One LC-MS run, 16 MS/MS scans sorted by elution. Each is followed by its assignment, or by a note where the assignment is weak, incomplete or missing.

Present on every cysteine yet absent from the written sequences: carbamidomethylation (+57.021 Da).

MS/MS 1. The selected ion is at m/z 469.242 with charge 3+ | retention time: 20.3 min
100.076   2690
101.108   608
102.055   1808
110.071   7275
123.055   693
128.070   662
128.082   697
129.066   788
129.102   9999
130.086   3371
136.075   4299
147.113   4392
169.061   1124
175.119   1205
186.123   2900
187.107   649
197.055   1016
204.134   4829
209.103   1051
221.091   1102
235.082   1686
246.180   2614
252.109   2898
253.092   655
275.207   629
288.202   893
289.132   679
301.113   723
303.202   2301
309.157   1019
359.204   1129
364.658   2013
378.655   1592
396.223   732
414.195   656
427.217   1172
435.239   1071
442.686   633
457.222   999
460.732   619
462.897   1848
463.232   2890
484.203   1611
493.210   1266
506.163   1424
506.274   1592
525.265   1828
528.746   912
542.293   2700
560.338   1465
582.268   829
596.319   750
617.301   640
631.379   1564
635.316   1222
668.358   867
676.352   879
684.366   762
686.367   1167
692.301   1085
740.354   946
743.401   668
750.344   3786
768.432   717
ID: KIGNEIDEACKK selected as M+1 (confidence 0.90)
Calculated monoisotopic mass: 1403.7079 Da
What each peak is: y1 (147.113), y2 (275.207), y3 (435.239), y4 (506.274), y5 (635.316), y6 (750.344), y10(2+) (582.268), b5 (542.293), y1-H2O (129.102), y1-NH3 (130.086), y5-H2O (617.301), y5-H2O(2+) (309.157), b4-NH3 (396.223), b5-NH3 (525.265), a1 (101.108), precursor-NH3(3+) (463.232), internal GNE (301.113), internal IGNE (414.195), imm(E) (102.055)

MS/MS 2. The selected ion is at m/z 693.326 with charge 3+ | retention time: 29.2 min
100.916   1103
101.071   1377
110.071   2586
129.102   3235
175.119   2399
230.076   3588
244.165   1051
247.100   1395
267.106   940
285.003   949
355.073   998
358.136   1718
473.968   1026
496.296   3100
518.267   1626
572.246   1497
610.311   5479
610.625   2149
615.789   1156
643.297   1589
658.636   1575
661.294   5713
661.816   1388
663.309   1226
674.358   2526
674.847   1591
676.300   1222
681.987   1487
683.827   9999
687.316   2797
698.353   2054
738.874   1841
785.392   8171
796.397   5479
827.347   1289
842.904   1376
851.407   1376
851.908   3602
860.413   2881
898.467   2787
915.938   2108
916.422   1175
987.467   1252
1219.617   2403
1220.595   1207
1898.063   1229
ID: DNQQDEKPSHLSSDAHLR selected as M+1 (confidence 0.95)
Calculated monoisotopic mass: 2075.9621 Da
What each peak is: y1 (175.119), y4 (496.296), y6 (698.353), y7 (785.392), y8 (898.467), y9(2+) (518.267), y11 (1219.617), y11(2+) (610.311), y12(2+) (674.358), y13(2+) (738.874), y14(2+) (796.397), y15(2+) (860.413), b2 (230.076), b3 (358.136), y15-H2O(2+) (851.407), y15-NH3(2+) (851.908), y16-NH3(2+) (915.938), precursor-NH3(3+) (687.316), imm(Q) (101.071), imm(H) (110.071)

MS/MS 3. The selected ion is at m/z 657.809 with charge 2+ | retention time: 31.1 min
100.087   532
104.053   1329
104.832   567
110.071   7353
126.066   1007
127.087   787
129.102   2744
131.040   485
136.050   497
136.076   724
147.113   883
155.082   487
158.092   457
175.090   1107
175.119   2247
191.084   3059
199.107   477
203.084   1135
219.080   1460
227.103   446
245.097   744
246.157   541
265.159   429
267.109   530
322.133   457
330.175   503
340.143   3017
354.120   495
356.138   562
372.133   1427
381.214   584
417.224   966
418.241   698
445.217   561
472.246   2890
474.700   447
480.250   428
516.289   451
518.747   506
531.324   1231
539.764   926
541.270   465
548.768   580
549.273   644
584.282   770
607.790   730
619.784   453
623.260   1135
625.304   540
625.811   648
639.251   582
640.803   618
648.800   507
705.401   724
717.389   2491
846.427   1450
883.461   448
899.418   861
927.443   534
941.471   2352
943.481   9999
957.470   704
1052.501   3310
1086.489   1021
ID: M[+15.9949]AH[+15.9949]PEGELATAR (confidence 0.90)
Calculated monoisotopic mass: 1313.6034 Da
What each peak is: y1 (175.119), y2 (246.157), y4 (418.241), y5 (531.324), y7 (717.389), y8 (846.427), y9 (943.481), y9(2+) (472.246), y10(2+) (548.768), b2 (219.080), b3 (372.133), y1-NH3 (158.092), y3-NH3 (330.175), y10-H2O(2+) (539.764), b2-CH4SO (155.082), b3-H2O (354.120), a2 (191.084), precursor-CH4SO(2+) (625.811), precursor-H2O(2+) (648.800), internal PE-CO (199.107), internal PE (227.103), imm(M) (104.053), imm(H) (110.071), y10(2+) isotope (549.273)

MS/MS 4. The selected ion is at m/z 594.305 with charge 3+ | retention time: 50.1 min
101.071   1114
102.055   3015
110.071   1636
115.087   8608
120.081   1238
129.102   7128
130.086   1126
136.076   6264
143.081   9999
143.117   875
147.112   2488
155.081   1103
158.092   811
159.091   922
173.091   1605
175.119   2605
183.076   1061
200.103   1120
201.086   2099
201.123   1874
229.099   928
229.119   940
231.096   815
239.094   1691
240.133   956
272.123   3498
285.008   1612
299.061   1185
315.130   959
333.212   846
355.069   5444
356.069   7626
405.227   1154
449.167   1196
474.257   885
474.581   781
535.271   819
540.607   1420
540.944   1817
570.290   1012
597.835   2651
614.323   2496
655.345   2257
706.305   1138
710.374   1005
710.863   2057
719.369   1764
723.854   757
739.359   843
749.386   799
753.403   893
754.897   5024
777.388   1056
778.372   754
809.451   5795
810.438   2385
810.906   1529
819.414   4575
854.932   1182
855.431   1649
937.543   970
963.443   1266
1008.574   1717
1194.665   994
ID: AAEAQDWAKPHLESVK selected as M+1 (confidence 0.99)
Calculated monoisotopic mass: 1778.8951 Da
What each peak is: y1 (147.112), y3 (333.212), y7 (809.451), y7(2+) (405.227), y8 (937.543), y9 (1008.574), y10 (1194.665), y10(2+) (597.835), y11(2+) (655.345), y12(2+) (719.369), y13(2+) (754.897), y14(2+) (819.414), y15(2+) (854.932), y15(3+) (570.290), b2 (143.081), b3 (272.123), y1-H2O (129.102), y1-NH3 (130.086), y12-H2O(2+) (710.374), y12-NH3(2+) (710.863), y14-NH3(2+) (810.906), a2 (115.087), internal AE-CO (173.091), internal AE-H2O (183.076), internal AQ (200.103), internal AE (201.086), internal AQD (315.130), imm(Q) (101.071), imm(E) (102.055), imm(H) (110.071), imm(W) (159.091), y15(2+) isotope (855.431)

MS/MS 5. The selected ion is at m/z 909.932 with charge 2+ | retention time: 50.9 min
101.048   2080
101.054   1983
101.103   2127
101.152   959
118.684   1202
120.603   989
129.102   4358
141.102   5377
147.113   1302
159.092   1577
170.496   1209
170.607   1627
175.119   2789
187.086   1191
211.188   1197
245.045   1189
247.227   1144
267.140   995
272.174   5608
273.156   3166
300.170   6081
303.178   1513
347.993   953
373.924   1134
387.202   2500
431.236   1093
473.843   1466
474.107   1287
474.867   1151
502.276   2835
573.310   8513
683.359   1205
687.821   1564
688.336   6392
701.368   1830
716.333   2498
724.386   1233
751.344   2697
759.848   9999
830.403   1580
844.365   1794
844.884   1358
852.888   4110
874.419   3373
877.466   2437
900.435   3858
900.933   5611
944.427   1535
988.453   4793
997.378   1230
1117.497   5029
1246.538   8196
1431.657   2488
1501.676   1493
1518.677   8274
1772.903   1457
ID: IWSGKEENWDAAQQR selected as M+1 (confidence 0.99)
Calculated monoisotopic mass: 1816.8493 Da
What each peak is: y1 (175.119), y2 (303.178), y3 (431.236), y4 (502.276), y5 (573.310), y6 (688.336), y7 (874.419), y8 (988.453), y9 (1117.497), y10 (1246.538), y11(2+) (687.821), y12 (1431.657), y12(2+) (716.333), y13 (1518.677), y13(2+) (759.848), y14(2+) (852.888), b2 (300.170), b3 (387.202), b6 (701.368), b7 (830.403), y13-NH3 (1501.676), y13-NH3(2+) (751.344), y14-NH3(2+) (844.365), a2 (272.174), precursor-H2O(2+) (900.435), internal SGK (273.156), imm(W) (159.092), precursor-H2O(2+) isotope (900.933)

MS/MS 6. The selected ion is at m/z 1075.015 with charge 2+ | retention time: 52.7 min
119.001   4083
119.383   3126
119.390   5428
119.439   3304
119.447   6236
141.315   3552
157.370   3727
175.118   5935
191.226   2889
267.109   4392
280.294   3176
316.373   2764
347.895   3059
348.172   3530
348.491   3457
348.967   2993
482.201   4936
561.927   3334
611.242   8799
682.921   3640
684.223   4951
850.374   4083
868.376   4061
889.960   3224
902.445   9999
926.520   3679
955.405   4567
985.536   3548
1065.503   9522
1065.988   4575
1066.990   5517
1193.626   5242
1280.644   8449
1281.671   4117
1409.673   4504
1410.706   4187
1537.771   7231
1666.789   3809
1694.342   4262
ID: SQEHEKESFETATVAAVER selected as M+1 (confidence 0.90)
Calculated monoisotopic mass: 2147.0131 Da
What each peak is: y1 (175.118), y11 (1193.626), y12 (1280.644), y13 (1409.673), y14 (1537.771), y16(2+) (902.445), b4 (482.201), b5 (611.242), b7 (868.376), b8 (955.405), b7-H2O (850.374), precursor-H2O(2+) (1065.503), precursor-NH3(2+) (1065.988), internal EH (267.109)

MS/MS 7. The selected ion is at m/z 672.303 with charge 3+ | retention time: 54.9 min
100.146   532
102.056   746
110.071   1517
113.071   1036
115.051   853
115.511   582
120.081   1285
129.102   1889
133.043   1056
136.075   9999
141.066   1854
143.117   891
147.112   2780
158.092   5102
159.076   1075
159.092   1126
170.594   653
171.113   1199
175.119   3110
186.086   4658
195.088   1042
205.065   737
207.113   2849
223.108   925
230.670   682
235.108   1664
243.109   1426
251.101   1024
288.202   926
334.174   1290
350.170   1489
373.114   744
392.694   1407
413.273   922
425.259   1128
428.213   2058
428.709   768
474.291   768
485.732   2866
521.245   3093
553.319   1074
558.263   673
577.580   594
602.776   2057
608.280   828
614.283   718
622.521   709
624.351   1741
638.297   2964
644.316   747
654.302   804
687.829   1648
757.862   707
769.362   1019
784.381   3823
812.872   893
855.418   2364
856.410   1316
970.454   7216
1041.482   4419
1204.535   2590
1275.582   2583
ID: NAGM[+15.9949]SYVAYAN[+0.9840]ACAQHLR selected as M+1 (confidence 0.90)
Calculated monoisotopic mass: 2012.8833 Da
What each peak is: y1 (175.119), y2 (288.202), y3 (425.259), y4 (553.319), y5 (624.351), y6 (784.381), y6(2+) (392.694), y7 (855.418), y7(2+) (428.213), y8 (970.454), y8(2+) (485.732), y9 (1041.482), y9(2+) (521.245), y10 (1204.535), y10(2+) (602.776), y11 (1275.582), y11(2+) (638.297), y12(2+) (687.829), y13(2+) (769.362), y14(2+) (812.872), b2 (186.086), b3 (243.109), b4-NH3 (373.114), a2 (158.092), internal VA-CO (143.117), internal VA (171.113), internal GM[+15.9949] (205.065), internal AY-CO (207.113), internal SY-CO (223.108), internal AY (235.108), internal SY (251.101), internal YVA (334.174), internal SYV (350.170), imm(H) (110.071), imm(C(cam)) (133.043), imm(Y) (136.075)

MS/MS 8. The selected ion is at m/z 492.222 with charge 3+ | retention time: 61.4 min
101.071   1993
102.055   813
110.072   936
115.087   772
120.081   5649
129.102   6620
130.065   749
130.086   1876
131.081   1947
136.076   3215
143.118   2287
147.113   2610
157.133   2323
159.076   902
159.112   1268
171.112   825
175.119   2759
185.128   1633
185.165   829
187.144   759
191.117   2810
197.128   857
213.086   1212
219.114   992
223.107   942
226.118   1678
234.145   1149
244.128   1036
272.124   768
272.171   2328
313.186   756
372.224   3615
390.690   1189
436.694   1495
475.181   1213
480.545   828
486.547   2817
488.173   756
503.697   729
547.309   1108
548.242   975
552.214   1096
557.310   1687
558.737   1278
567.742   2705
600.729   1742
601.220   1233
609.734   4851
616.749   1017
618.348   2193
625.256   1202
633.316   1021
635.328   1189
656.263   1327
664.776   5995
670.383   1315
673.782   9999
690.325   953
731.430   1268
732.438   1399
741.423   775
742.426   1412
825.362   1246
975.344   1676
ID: KPDFDAYIDPQK with a calcium ion in place of two protons (+37.947 Da) (unlocalised) (confidence 0.90)
What each peak is: y1 (147.113), y3 (372.224), y4(2+) (244.128), y9(2+) (567.742), y10(2+) (625.256), y11(2+) (673.782), b11(2+) (664.776), y1-H2O (129.102), y1-NH3 (130.086), y9-H2O(2+) (558.737), b11-NH3(2+) (656.263), a3 (313.186), precursor-NH3(3+) (486.547), imm(Q) (101.071), imm(F) (120.081), imm(Y) (136.076)

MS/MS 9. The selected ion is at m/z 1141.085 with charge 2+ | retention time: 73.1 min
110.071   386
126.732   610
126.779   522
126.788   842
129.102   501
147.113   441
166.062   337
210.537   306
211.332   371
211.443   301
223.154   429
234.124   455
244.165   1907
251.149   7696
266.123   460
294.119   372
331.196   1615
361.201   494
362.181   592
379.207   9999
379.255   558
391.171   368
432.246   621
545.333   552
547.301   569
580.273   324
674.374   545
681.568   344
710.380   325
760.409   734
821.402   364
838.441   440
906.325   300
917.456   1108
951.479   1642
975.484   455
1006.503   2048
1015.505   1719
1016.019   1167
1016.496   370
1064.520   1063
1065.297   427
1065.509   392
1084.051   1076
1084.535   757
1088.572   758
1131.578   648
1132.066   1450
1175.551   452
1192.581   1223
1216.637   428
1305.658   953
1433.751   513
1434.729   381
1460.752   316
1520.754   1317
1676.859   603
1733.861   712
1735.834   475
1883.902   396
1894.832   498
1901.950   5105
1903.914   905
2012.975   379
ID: LHQPAGGVSQIQFGGEELTSPK selected as M+1 (confidence 0.99)
Calculated monoisotopic mass: 2279.1546 Da
What each peak is: y1 (147.113), y2 (244.165), y3 (331.196), y4 (432.246), y5 (545.333), y6 (674.374), y9 (917.456), y10 (1064.520), y11 (1192.581), y12 (1305.658), y14 (1520.754), y16 (1676.859), y17 (1733.861), y19 (1901.950), y19(2+) (951.479), y20(2+) (1015.505), y21(2+) (1084.051), b2 (251.149), b3 (379.207), b5 (547.301), b8 (760.409), b10 (975.484), b11 (1088.572), b12 (1216.637), b17 (1735.834), y1-H2O (129.102), y11-NH3 (1175.551), y20-NH3 (2012.975), y20-H2O(2+) (1006.503), b3-H2O (361.201), b3-NH3 (362.181), a2 (223.154), precursor-H2O(2+) (1131.578), precursor-NH3(2+) (1132.066), internal HQ (266.123), imm(H) (110.071)

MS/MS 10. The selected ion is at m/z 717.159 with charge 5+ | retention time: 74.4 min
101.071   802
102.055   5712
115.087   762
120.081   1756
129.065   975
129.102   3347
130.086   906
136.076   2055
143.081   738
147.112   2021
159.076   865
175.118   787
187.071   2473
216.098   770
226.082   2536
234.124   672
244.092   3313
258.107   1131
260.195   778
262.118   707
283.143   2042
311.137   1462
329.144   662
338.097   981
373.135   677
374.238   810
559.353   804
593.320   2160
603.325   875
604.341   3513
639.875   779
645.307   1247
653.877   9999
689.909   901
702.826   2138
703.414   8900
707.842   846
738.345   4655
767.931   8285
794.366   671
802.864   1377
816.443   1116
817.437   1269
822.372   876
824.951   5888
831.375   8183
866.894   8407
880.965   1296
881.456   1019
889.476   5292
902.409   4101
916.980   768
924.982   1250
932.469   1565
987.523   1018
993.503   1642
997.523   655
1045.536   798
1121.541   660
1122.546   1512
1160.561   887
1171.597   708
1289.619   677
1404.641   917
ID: KLAEIQARPEAVVENEAAGEADEDLDEEGKNIK selected as M+1 (confidence 0.99)
Calculated monoisotopic mass: 3579.7540 Da
What each peak is: y1 (147.112), y2 (260.195), y3 (374.238), y5 (559.353), y7 (817.437), y8 (932.469), y9 (1045.536), y10 (1160.561), y11 (1289.619), y11(2+) (645.307), y12 (1404.641), y12(2+) (702.826), y13(2+) (738.345), y14(2+) (802.864), y15(2+) (831.375), y16(2+) (866.894), y17(2+) (902.409), b11(2+) (604.341), b12(2+) (653.877), b13(2+) (703.414), b14(2+) (767.931), b15(2+) (824.951), b16(2+) (889.476), b16(3+) (593.320), b17(2+) (924.982), y1-H2O (129.102), y1-NH3 (130.086), y15-H2O(2+) (822.372), b15-NH3(2+) (816.443), b16-NH3(2+) (880.965), internal AA-CO (115.087), internal AG (129.065), internal AA (143.081), internal GE-CO (159.076), internal GE (187.071), internal EN-CO (216.098), internal EN-H2O (226.082), internal EN (244.092), internal AGE (258.107), internal EAAG (329.144), internal ENE (373.135), imm(Q) (101.071), imm(E) (102.055)

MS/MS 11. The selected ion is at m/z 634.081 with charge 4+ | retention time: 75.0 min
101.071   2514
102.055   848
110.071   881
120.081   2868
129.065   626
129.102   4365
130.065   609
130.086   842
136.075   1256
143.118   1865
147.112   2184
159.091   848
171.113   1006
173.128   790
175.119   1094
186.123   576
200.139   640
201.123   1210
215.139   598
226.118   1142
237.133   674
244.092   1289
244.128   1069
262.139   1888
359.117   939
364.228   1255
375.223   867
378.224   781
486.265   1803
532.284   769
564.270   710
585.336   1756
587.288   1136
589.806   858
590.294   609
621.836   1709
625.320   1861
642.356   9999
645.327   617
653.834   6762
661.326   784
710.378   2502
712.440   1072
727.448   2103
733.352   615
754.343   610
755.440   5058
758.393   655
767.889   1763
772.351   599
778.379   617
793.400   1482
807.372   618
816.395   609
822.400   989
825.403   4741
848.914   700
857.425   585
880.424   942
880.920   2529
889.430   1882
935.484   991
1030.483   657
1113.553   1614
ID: LRSEVGIQDDLGADKLTM[+15.9949]QALDK selected as M+1 (confidence 0.99)
Calculated monoisotopic mass: 2531.2901 Da
What each peak is: y1 (147.112), y2 (262.139), y3 (375.223), y7 (822.400), y8 (935.484), y10(2+) (589.806), y11(2+) (625.320), y12(2+) (653.834), y13(2+) (710.378), y14(2+) (767.889), y15(2+) (825.403), y16(2+) (889.430), b4 (486.265), b5 (585.336), b6 (642.356), b7 (755.440), b7(2+) (378.224), b10 (1113.553), y1-H2O (129.102), y1-NH3 (130.086), y2-H2O (244.128), y12-CH4SO(2+) (621.836), y12-NH3(2+) (645.327), y15-CH4SO(2+) (793.400), y15-H2O(2+) (816.395), y16-H2O(2+) (880.424), y16-NH3(2+) (880.920), a7 (727.448), internal GA (129.065), internal GI-CO (143.118), internal GI (171.113), internal LT (215.139), internal QD (244.092), internal QDD (359.117), imm(Q) (101.071), imm(E) (102.055)

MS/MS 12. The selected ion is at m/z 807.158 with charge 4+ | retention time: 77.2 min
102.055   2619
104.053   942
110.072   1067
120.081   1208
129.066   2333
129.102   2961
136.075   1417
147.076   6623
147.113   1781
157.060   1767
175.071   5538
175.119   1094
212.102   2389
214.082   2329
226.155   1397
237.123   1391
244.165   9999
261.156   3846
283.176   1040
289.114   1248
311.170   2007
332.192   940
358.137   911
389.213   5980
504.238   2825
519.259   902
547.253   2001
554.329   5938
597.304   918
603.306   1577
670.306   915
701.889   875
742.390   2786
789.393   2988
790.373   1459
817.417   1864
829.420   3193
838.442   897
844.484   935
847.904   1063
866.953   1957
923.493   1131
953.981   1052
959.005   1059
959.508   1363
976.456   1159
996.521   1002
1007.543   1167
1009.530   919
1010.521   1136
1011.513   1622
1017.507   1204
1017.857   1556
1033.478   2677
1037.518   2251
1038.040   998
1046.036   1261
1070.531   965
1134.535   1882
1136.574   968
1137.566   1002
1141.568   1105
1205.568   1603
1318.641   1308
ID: SSGGSESETIQLRPQHLVLATGM[+15.9949]SGMPNVPK selected as M+1 (confidence 0.90)
Calculated monoisotopic mass: 3223.5965 Da
What each peak is: y1 (147.113), y2 (244.165), y5 (554.329), y7 (742.390), y8 (829.420), y9 (976.456), y10 (1033.478), y11 (1134.535), y12 (1205.568), y13 (1318.641), y29(3+) (1017.507), b2 (175.071), b4 (289.114), b16(2+) (847.904), b17(3+) (603.306), b18(2+) (953.981), b19(2+) (1010.521), b20(2+) (1046.036), y1-H2O (129.102), y2-H2O (226.155), y11-CH4SO (1070.531), y12-CH4SO (1141.568), b2-H2O (157.060), b3-H2O (214.082), b5-H2O (358.137), b20-NH3(2+) (1037.518), a2 (147.076), internal PN (212.102), internal PNV (311.170), imm(E) (102.055), imm(M) (104.053), imm(H) (110.072)

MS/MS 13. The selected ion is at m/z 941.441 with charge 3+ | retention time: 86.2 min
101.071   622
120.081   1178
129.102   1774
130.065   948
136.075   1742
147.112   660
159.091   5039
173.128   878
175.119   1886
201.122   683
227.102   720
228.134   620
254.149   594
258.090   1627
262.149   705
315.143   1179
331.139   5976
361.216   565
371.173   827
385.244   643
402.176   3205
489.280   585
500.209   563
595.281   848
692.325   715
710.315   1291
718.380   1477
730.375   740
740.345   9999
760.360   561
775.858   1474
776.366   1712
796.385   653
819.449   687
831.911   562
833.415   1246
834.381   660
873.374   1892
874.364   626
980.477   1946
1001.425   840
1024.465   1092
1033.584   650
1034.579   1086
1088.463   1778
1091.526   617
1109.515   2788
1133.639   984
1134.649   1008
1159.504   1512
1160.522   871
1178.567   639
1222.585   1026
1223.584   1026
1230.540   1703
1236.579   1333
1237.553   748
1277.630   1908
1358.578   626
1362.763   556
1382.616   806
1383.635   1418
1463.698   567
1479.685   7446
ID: KVEFPEPTYSVWQAASQYDSSVM[+15.9949]R selected as M+1 (confidence 0.99)
Calculated monoisotopic mass: 2820.3065 Da
What each peak is: y1 (175.119), y5 (595.281), y6 (710.315), y7 (873.374), y8 (1001.425), y9 (1088.463), y10 (1159.504), y11 (1230.540), y12 (1358.578), b6 (730.375), b9 (1091.526), b10 (1178.567), b11 (1277.630), b12 (1463.698), b13(2+) (796.385), b14(2+) (831.911), y9-CH4SO (1024.465), imm(Q) (101.071), imm(F) (120.081), imm(Y) (136.075), imm(W) (159.091)

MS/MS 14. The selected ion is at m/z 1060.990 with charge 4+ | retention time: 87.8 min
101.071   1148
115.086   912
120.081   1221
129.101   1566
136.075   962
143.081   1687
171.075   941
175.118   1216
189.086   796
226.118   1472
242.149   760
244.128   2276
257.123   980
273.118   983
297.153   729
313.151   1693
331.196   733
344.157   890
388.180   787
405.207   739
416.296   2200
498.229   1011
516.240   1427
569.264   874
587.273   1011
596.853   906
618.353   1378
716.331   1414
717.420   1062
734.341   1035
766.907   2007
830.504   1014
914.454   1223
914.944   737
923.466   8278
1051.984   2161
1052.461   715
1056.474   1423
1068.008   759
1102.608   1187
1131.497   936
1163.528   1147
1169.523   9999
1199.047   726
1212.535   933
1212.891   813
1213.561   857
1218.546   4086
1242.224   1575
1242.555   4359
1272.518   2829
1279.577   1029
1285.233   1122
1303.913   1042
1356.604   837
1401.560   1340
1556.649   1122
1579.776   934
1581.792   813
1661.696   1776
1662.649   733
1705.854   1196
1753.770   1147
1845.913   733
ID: AATSGQAFPQAVFDHWEMMSSDPTDNSTQSGQIVSDIRK selected as M+1 (confidence 0.90)
Calculated monoisotopic mass: 4238.9273 Da
What each peak is: y3 (416.296), y5 (618.353), y6 (717.420), y7 (830.504), y10 (1102.608), y14(2+) (766.907), y17 (1845.913), y17(2+) (923.466), y20(2+) (1068.008), y22(2+) (1199.047), y24(2+) (1356.604), y31(2+) (1753.770), y31(3+) (1169.523), y32(3+) (1218.546), y33(3+) (1242.224), y35(3+) (1303.913), b2 (143.081), b3 (244.128), b5 (388.180), b6 (516.240), b7 (587.273), b8 (734.341), y1-H2O (129.101), y17-H2O(2+) (914.454), y17-NH3(2+) (914.944), b3-H2O (226.118), b4-H2O (313.151), b6-H2O (498.229), b7-H2O (569.264), b8-H2O (716.331), b21-H2O(2+) (1131.497), a2 (115.086), precursor-NH3(4+) (1056.474), internal TS-H2O (171.075), internal TS (189.086), internal QI (242.149), internal GQA (257.123), internal SGQ (273.118), internal PQA (297.153), internal SGQA (344.157), imm(Q) (101.071), imm(F) (120.081), y33(3+) isotope (1242.555)

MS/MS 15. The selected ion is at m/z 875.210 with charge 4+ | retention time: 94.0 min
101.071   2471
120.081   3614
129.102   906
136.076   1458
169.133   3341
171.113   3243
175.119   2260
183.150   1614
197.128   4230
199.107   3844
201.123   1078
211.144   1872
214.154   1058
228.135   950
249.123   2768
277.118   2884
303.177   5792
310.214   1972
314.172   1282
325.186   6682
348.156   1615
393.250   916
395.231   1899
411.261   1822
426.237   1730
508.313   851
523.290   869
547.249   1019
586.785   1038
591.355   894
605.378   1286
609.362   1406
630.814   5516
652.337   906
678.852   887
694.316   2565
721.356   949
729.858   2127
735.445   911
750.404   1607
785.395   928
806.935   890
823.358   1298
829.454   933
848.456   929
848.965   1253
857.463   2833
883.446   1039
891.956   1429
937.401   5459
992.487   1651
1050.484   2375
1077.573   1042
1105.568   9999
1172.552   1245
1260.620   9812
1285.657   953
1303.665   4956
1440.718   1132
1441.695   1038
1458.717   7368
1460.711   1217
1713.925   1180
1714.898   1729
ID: FEAYERPVIPTPVLTPVQPTPLINEFEDQR selected as M+2 (confidence 0.99)
Calculated monoisotopic mass: 3494.8086 Da
What each peak is: y1 (175.119), y2 (303.177), y4 (547.249), y5 (694.316), y6 (823.358), y7 (937.401), y8 (1050.484), y10 (1260.620), y10(2+) (630.814), y12 (1458.717), y12(2+) (729.858), y15(2+) (891.956), b2 (277.118), b3 (348.156), b8 (992.487), b9 (1105.568), b11 (1303.665), b11(2+) (652.337), b13(2+) (750.404), b14(2+) (806.935), b15 (1713.925), b15(2+) (857.463), y12-H2O (1440.718), y12-NH3 (1441.695), y12-NH3(2+) (721.356), y15-NH3(2+) (883.446), b11-H2O (1285.657), b15-H2O(2+) (848.456), a2 (249.123), a9 (1077.573), internal PV-CO (169.133), internal PT-CO (171.113), internal IP-CO (183.150), internal PV (197.128), internal PT (199.107), internal IP (211.144), internal VQ (228.135), internal PVI (310.214), internal PVQ (325.186), internal PTPV (395.231), internal VIPT (411.261), internal TPVQ (426.237), internal PVIPT (508.313), internal PVQPT (523.290), internal PTPVLT (609.362), imm(Q) (101.071), imm(F) (120.081), imm(Y) (136.076), b15-H2O(2+) isotope (848.965)

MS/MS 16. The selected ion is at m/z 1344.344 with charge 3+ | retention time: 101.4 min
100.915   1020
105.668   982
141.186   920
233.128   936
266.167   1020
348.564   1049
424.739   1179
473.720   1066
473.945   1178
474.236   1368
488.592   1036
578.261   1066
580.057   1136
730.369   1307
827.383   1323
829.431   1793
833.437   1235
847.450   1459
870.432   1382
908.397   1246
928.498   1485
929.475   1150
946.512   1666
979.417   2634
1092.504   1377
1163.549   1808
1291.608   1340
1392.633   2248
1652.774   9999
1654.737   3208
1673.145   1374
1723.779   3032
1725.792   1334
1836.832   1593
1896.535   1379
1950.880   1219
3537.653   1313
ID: GALEYTIVVAETANSPATLQYLAPYTGAALAEYFMYR selected as M+2 (confidence 0.60); alternatively something else (confidence 0.40)
What each peak is: y6 (908.397), y7 (979.417), y8 (1092.504), y9 (1163.549), y11 (1291.608), y12 (1392.633), y14 (1652.774), y15 (1723.779), b8 (847.450), b9 (946.512), b7-H2O (730.369), b8-H2O (829.431), b9-H2O (928.498)

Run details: The analysed material came from Marchantia polymorpha. Enzyme: trypsin. Acquisition: HCD on Q Exactive Plus.